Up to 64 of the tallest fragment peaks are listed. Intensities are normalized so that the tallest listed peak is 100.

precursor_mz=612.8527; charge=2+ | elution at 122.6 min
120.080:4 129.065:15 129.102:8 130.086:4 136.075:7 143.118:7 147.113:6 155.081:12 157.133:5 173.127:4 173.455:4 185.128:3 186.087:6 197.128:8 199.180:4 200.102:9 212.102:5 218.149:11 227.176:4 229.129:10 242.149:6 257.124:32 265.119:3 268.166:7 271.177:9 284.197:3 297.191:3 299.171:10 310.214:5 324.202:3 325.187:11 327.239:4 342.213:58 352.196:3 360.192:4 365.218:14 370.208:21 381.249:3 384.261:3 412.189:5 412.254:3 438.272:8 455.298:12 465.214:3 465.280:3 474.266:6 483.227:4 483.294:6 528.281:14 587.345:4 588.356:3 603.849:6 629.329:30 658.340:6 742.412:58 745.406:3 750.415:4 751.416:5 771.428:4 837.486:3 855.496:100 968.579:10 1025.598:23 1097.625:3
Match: AGAGILLTYFAK
P(correct): 99%
Runners-up: none close
Precursor error: -0.5 ppm
Bond coverage: 10 of 11
Protein match: Delta-aminolevulinic acid dehydratase (hemB, C0D1U9)
Position in protein: 305-316
Organism: [Clostridium] asparagiforme
Order taken from the database: A1-G2
Fragment ions:
immonium F	120.080
b2	129.065
y1-H2O	129.102
y1-NH3	130.086
immonium Y	136.075
y1	147.113
GAG internal	186.087
IL-CO internal	199.180
b3	200.102
y2	218.149
IL internal	227.176
a4	229.129
AGI internal	242.149
b4	257.124
TY internal	265.119
GIL internal	284.197
GAGI internal	299.171
a5	342.213
b5-H2O	352.196
y3	365.218
b5	370.208
TYF internal	412.189
a6	455.298
b6-H2O	465.280
b6	483.294
y4	528.281
precursor-H2O 2+	603.849
y5	629.329
y6	742.412
y7-H2O	837.486
y7	855.496
y8	968.579
y9	1025.598

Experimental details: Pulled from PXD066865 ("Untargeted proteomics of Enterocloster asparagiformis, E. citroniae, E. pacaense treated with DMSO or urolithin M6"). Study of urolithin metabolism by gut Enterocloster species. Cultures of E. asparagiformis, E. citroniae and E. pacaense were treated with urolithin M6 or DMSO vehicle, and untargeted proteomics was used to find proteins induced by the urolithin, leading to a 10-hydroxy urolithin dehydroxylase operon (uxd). Sample conditions: material: cell lysate; treatment: vehicle (DMSO); time: 4 h. The peptides come from proteins digested with trypsin. MS/MS acquired on Orbitrap Fusion.